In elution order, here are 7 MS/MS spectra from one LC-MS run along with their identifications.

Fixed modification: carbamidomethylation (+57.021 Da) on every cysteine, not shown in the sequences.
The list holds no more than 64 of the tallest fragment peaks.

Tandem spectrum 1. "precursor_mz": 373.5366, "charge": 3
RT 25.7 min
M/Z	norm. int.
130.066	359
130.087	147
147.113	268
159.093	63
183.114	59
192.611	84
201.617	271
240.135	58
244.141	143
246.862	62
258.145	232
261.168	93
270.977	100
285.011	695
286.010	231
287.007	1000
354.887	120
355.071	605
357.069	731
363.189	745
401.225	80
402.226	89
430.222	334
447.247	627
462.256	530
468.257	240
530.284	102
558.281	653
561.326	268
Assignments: 147.11 (y1 +K), 363.19 (y3 +SE), 462.26 (y4 +V), 561.33 (y5 +V), 244.14 (b2 +RS), 430.22 (b3 +W), 558.28 (b4 +Q), 130.09 (y1-NH3), 258.15 (y2-H2O), 402.23 (a3), 530.28 (a4), 159.09 (W immonium)
Sequence: RSWQVVSEK
Assignment confidence: very strong
Calculated monoisotopic mass: 1117.5880 Da
Matched intensity: 40%

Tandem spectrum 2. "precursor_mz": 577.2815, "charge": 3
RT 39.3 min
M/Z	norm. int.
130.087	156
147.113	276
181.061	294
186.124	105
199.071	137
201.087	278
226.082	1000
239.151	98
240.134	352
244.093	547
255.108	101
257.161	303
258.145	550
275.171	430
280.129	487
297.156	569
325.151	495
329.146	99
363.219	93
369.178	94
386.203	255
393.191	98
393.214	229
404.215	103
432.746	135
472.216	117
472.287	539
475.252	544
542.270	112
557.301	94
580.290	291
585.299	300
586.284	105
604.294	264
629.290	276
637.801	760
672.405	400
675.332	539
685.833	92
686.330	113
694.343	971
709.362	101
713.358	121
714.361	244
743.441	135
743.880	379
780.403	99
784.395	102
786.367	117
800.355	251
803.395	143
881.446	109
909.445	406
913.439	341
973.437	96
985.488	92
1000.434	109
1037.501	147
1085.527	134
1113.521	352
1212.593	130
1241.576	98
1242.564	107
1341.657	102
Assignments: 147.11 (y1 +K), 275.17 (y2 +Q), 404.22 (y3 +E), 475.25 (y4 +A), 604.29 (y5 +E), 675.33 (y6 +A), 803.40 (y7 +Q), 580.29 (y10(2+) +RAE), 637.80 (y11(2+) +D), 694.34 (y12(2+) +L), 743.88 (y13(2+) +V), 244.09 (b2 +EN), 130.09 (y1-NH3), 257.16 (y2-H2O), 258.15 (y2-NH3), 386.20 (y3-H2O), 586.28 (y5-H2O), 786.37 (y7-NH3), 393.19 (y7-H2O(2+)), 629.29 (y11-NH3(2+)), 685.83 (y12-NH3(2+)), 226.08 (b2-H2O), 325.15 (b3-H2O), 709.36 (b6-H2O), 780.40 (b7-H2O), 909.45 (b8-H2O), 1037.50 (b9-H2O), 201.09 (internal AE), 329.15 (internal AEQ), 472.22 (internal DRAE), 686.33 (y12-NH3(2+) iso1)
Sequence: ENVLDRAEQAEAEQK
Assignment confidence: very strong
Calculated monoisotopic mass: 1728.8279 Da
Matched intensity: 60%

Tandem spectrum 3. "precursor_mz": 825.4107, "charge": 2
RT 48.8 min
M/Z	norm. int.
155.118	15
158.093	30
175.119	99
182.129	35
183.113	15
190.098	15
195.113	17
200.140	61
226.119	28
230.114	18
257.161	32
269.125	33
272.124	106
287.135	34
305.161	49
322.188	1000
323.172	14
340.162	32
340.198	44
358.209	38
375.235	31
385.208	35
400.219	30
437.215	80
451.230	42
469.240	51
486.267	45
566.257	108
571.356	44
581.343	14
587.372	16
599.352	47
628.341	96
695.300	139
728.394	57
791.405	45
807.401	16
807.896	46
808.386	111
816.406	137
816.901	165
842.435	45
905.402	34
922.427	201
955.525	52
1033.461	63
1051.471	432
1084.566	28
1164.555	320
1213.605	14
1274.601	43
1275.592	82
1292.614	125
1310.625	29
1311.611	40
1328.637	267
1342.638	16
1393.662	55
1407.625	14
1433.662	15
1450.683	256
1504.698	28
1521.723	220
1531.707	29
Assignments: 175.12 (y1 +R), 322.19 (y2 +F), 437.22 (y3 +D), 566.26 (y4 +E), 695.30 (y5 +E), 808.39 (y6 +I), 922.43 (y7 +N), 1051.47 (y8 +E), 1164.56 (y9 +I), 1292.61 (y10 +Q), 1393.66 (y11 +T), 1450.68 (y12 +G), 1521.72 (y13 +A), 200.14 (b2 +KA), 257.16 (b3 +G), 358.21 (b4 +T), 486.27 (b5 +Q), 599.35 (b6 +I), 728.39 (b7 +E), 842.44 (b8 +N), 955.53 (b9 +I), 1084.57 (b10 +E), 1213.61 (b11 +E), 1328.64 (b12 +D), 158.09 (y1-NH3), 305.16 (y2-NH3), 905.40 (y7-NH3), 1033.46 (y8-H2O), 1274.60 (y10-H2O), 1275.59 (y10-NH3), 1433.66 (y12-NH3), 1504.70 (y13-NH3), 182.13 (b2-H2O), 183.11 (b2-NH3), 340.20 (b4-H2O), 469.24 (b5-NH3), 581.34 (b6-H2O), 1310.63 (b12-H2O), 1311.61 (b12-NH3), 571.36 (a6), 816.41 (prec-H2O(2+)), 816.90 (prec-NH3(2+)), 230.11 (internal TQ), 269.13 (internal GTQ-H2O), 287.14 (internal GTQ), 400.22 (internal GTQI)
Sequence: KAGTQIENIEEDFR
Assignment confidence: very strong
Calculated monoisotopic mass: 1648.8057 Da
Matched intensity: 89%

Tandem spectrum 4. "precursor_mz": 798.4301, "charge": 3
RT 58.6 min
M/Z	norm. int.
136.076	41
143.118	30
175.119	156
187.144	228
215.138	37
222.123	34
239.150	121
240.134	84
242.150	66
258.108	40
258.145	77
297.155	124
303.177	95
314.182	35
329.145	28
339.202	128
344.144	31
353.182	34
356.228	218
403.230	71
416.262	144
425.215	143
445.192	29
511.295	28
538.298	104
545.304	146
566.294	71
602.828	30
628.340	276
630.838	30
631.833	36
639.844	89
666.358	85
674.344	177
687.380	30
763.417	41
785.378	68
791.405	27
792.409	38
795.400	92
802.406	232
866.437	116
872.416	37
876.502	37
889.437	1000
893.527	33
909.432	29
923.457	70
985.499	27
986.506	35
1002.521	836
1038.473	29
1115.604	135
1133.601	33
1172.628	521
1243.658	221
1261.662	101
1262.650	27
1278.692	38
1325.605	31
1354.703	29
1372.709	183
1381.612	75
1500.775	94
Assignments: 175.12 (y1 +R), 303.18 (y2 +Q), 416.26 (y3 +L), 545.30 (y4 +E), 674.34 (y5 +E), 802.41 (y6 +Q), 889.44 (y7 +S), 1002.52 (y8 +L), 1115.60 (y9 +I), 1172.63 (y10 +G), 1243.66 (y11 +A), 1372.71 (y12 +E), 1500.78 (y13 +Q), 356.23 (b3 +QKV), 893.53 (b8), 511.30 (b9(2+) +Q), 639.84 (b12(2+) +EAG), 785.38 (y6-NH3), 872.42 (y7-NH3), 985.50 (y8-NH3), 1354.70 (y12-H2O), 239.15 (b2-H2O), 240.13 (b2-NH3), 339.20 (b3-NH3), 763.42 (b7-NH3), 876.50 (b8-NH3), 1133.60 (b10-NH3), 1261.66 (b12-NH3), 630.84 (b12-H2O(2+)), 687.38 (b13-H2O(2+)), 242.15 (internal QL), 258.11 (internal QE), 297.16 (internal PAQ), 329.15 (internal QEA), 425.22 (internal PAQQ), 538.30 (internal PAQQL), 666.36 (internal PAQQLQ)
Sequence: QKVPAQQLQEAGILSQEELQR
Assignment confidence: very strong
Calculated monoisotopic mass: 2392.2710 Da
Matched intensity: 77%

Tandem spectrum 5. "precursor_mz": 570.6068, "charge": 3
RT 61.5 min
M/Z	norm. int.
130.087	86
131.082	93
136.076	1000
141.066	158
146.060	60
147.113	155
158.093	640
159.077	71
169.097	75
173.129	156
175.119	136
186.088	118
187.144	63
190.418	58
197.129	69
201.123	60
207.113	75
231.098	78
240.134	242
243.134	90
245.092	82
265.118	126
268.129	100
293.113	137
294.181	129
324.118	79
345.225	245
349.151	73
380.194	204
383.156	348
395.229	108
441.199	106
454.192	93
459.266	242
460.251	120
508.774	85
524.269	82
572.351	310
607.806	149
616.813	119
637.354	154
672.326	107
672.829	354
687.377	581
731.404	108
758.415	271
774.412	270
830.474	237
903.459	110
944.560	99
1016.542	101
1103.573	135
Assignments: 147.11 (y1 +K), 294.18 (y2 +F), 395.23 (y3 +T), 524.27 (y4 +E), 637.35 (y5 +L), 774.41 (y6 +H), 903.46 (y7 +E), 1016.54 (y8 +L), 508.77 (y8(2+)), 1103.57 (y9 +S), 616.81 (y10(2+) +E), 186.09 (b2 +NA), 349.15 (b3 +Y), 130.09 (y1-NH3), 607.81 (y10-H2O(2+)), 672.33 (y11-H2O(2+)), 158.09 (a2), 173.13 (internal SL-CO), 201.12 (internal SL), 231.10 (internal ET), 243.13 (internal LE), 265.12 (internal YE-CO), 293.11 (internal YE), 380.19 (internal LEH), 136.08 (Y immonium)
Sequence: NAYEESLEHLETFK
Assignment confidence: very strong
Calculated monoisotopic mass: 1708.7944 Da
Matched intensity: 50%

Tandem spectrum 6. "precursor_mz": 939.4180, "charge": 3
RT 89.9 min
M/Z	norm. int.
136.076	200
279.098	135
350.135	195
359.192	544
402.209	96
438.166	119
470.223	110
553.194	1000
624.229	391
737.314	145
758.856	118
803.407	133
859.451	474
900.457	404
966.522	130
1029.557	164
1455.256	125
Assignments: 359.19 (y3 +PDK), 859.45 (y8), 1029.56 (y10 +GI), 438.17 (b3 +[Gln->pyro-Glu]-QYY), 553.19 (b4 +D), 624.23 (b5 +A), 737.31 (b6 +I), 470.22 (y4-NH3), 758.86 (y14-NH3(2+)), 279.10 (internal YD), 350.14 (internal YDA), 136.08 (Y immonium)
Sequence: [Gln->pyro-Glu]-QYYDAICSGEICNTEGISSVVQPDK
Assignment confidence: strong
Calculated monoisotopic mass: 2815.2317 Da
Matched intensity: 80%

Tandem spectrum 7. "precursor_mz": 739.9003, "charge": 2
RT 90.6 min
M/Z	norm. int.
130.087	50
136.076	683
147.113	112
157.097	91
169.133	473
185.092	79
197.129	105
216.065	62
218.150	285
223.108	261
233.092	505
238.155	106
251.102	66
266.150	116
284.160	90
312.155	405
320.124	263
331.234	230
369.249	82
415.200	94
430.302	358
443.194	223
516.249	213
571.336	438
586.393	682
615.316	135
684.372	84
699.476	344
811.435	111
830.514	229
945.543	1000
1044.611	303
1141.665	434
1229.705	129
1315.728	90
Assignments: 147.11 (y1 +K), 218.15 (y2 +A), 331.23 (y3 +L), 430.30 (y4 +V), 586.39 (y6 +GV), 699.48 (y7 +L), 830.51 (y8 +M), 945.54 (y9 +D), 1044.61 (y10 +V), 1141.67 (y11 +P), 571.34 (y11(2+)), 1315.73 (y13 +SS), 251.10 (b2 +YS), 130.09 (y1-NH3), 233.09 (b2-H2O), 320.12 (b3-H2O), 516.25 (b5-H2O), 223.11 (a2), 157.10 (internal GV), 169.13 (internal PV-CO), 185.09 (internal SP), 197.13 (internal PV), 266.15 (internal SPV-H2O), 284.16 (internal SPV), 312.16 (internal PVD), 369.25 (internal LGVV), 443.19 (internal PVDM), 136.08 (Y immonium)
Sequence: YSSPVDMLGVVLAK
Assignment confidence: very strong
Calculated monoisotopic mass: 1477.7851 Da
Matched intensity: 92%

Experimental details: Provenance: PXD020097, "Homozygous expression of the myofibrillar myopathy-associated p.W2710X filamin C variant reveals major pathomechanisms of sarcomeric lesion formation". Sample source (organism): Mus musculus. Experimental condition: material: soleus muscle fiber sarcoplasm, laser-microdissected; extract: tryptic digest. Protease for the digest: trypsin. What were the spectra measured on? Q Exactive.